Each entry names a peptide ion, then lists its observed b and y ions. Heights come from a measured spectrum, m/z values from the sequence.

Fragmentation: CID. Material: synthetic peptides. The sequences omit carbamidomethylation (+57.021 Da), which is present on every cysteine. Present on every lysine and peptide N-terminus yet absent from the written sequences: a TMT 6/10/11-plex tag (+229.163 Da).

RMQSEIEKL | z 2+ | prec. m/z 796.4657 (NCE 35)
[1206.660,32.2] [y8]
[1103.572,55.9] [b7]
[1075.620,18.6] [y7]
[974.529,10.2] [b6]
[947.561,15.3] [y6]
[861.445,39.0] [b5]
[860.529,8.5] [y5]
[732.402,20.3] [b4]
[731.486,100.0] [y4]
[730.918,62.7] [b8^2]
[645.370,8.5] [b3]
[618.402,16.9] [y3]
[552.289,3.4] [b7^2]
[517.312,3.4] [b2]
[489.360,54.2] [y2]
[487.768,1.7] [b6^2]
[386.271,11.9] [b1]

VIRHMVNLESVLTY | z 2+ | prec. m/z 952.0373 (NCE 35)
[1574.836,1.0] [y13]
[1507.862,3.0] [b11]
[1321.761,5.0] [b9]
[1305.651,1.0] [y11]
[1192.719,4.0] [b8]
[1079.635,3.0] [b7]
[965.592,6.0] [b6]
[938.483,2.0] [y8]
[866.523,4.0] [b5]
[861.500,49.0] [b13^2]
[824.440,1.0] [y7]
[810.977,100.0] [b12^2]
[787.922,2.0] [y13^2]
[754.434,75.0] [b11^2]
[735.483,2.0] [b4]
[731.380,6.0] [y12^2]
[704.900,58.0] [b10^2]
[661.384,38.0] [b9^2]
[653.329,4.0] [y11^2]
[598.424,5.0] [b3]
[596.863,8.0] [b8^2]
[540.321,8.0] [b7^2]
[442.323,2.0] [b2]
[396.213,1.0] [y3]
[329.239,2.0] [b1]

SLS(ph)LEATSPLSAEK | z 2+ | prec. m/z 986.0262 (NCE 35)
[1654.850,2.0] [y13]
[1595.777,20.0] [b13]
[1541.766,8.0] [y12]
[1466.734,5.0] [b12]
[1395.697,6.0] [b11]
[1374.768,36.0] [y11]
[1308.665,9.0] [b10]
[1261.684,42.0] [y10]
[1195.581,4.0] [b9]
[1132.641,80.0] [y9]
[1098.528,5.0] [b8]
[1061.604,44.0] [y8]
[1011.496,10.0] [b7]
[960.556,89.0] [y7]
[910.448,40.0] [b6]
[873.524,100.0] [y6]
[839.411,46.0] [b5]
[827.929,10.0] [y13^2]
[776.472,11.0] [y5]
[771.387,14.0] [y12^2]
[710.369,9.0] [b4]
[687.888,10.0] [y11^2]
[663.387,24.0] [y4]
[631.346,2.0] [y10^2]
[597.285,3.0] [b3]
[576.355,18.0] [y3]
[566.824,1.0] [y9^2]
[531.306,3.0] [y8^2]
[505.318,18.0] [y2]
[480.782,2.0] [y7^2]
[430.286,19.0] [b2]
[376.276,78.0] [y1]
[317.202,8.0] [b1]

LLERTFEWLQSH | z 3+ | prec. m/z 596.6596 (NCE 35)
[1417.804,1.0] [b9]
[1118.641,1.0] [b7]
[816.951,77.0] [b11^2]
[799.373,1.0] [y6]
[773.435,100.0] [b10^2]
[723.362,1.0] [y11^2]
[709.406,36.0] [b9^2]
[670.331,3.0] [y5]
[652.864,19.0] [b8^2]
[585.381,9.0] [b3]
[559.824,17.0] [b7^2]
[524.248,1.0] [y8^2]
[495.303,4.0] [b6^2]
[484.251,3.0] [y4]
[473.725,3.0] [y7^2]
[456.338,2.0] [b2]
[371.167,3.0] [y3]
[243.109,6.0] [y2]

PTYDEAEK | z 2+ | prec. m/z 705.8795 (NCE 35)
[1084.536,24.4] [y7]
[1035.483,62.2] [b7]
[983.488,46.7] [y6]
[906.441,26.7] [b6]
[835.404,68.9] [b5]
[820.425,55.6] [y5]
[591.334,66.7] [b3]
[576.355,100.0] [y3]
[542.772,20.0] [y7^2]
[505.318,40.0] [y2]
[492.248,13.3] [y6^2]
[428.271,42.2] [b2]
[376.276,84.4] [y1]
[327.223,4.4] [b1]

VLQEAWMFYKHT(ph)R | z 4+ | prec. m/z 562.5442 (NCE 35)
[1087.581,2.0] [b7]
[959.965,5.0] [y12^2]
[956.540,11.0] [b6]
[877.989,2.0] [b10^2]
[839.394,9.0] [y10^2]
[774.873,20.0] [y9^2]
[770.461,44.0] [b5]
[739.354,100.0] [y8^2]
[699.424,32.0] [b4]
[691.686,12.0] [b12^3]
[646.315,66.0] [y7^2]
[631.348,6.0] [b11^3]
[602.618,1.0] [y11^3]
[580.794,34.0] [y6^2]
[570.381,14.0] [b3]
[516.918,13.0] [y9^3]
[507.260,7.0] [y5^2]
[493.192,33.0] [y3]
[442.323,15.0] [b2]
[431.212,8.0] [y7^3]
[425.729,3.0] [y4^2]
[387.532,5.0] [y6^3]
[329.239,5.0] [b1]
[175.119,2.0] [y1]

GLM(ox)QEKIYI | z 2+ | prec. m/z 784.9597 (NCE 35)
[1282.728,4.0] [y8]
[1274.754,2.7] [b7]
[1169.644,9.3] [y7]
[1161.670,1.3] [b6]
[1022.608,16.0] [y6]
[894.550,10.7] [y5]
[804.412,17.3] [b5]
[765.507,36.0] [y4]
[719.412,98.7] [b8^2]
[675.370,13.3] [b4]
[641.868,1.3] [y8^2]
[637.881,100.0] [b7^2]
[581.339,60.0] [b6^2]
[547.311,5.3] [b3]
[400.276,14.7] [b2]
[287.192,8.0] [b1]

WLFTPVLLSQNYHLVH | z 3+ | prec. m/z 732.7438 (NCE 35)
[1286.771,2.8] [b9]
[1223.653,8.5] [y10]
[1199.739,11.3] [b8]
[1110.569,21.1] [y9]
[1086.655,25.3] [b7]
[1021.077,100.0] [b15^2]
[997.485,49.3] [y8]
[973.571,67.6] [b6]
[971.543,47.9] [b14^2]
[915.001,15.5] [b13^2]
[910.453,16.9] [y7]
[890.991,8.5] [y15^2]
[874.502,7.0] [b5]
[834.449,7.0] [y14^2]
[782.394,22.5] [y6]
[777.450,45.1] [b4]
[760.915,11.3] [y13^2]
[710.391,31.0] [y12^2]
[676.402,39.4] [b3]
[668.352,23.9] [y5]
[661.864,21.1] [y11^2]
[612.330,15.5] [y10^2]
[555.788,16.9] [y9^2]
[529.334,9.9] [b2]
[505.288,14.1] [y4]
[499.246,15.5] [y8^2]
[455.730,5.6] [y7^2]
[416.250,5.6] [b1]
[391.701,2.8] [y6^2]
[368.229,4.2] [y3]
[255.145,5.6] [y2]
[253.148,7.0] [y4^2]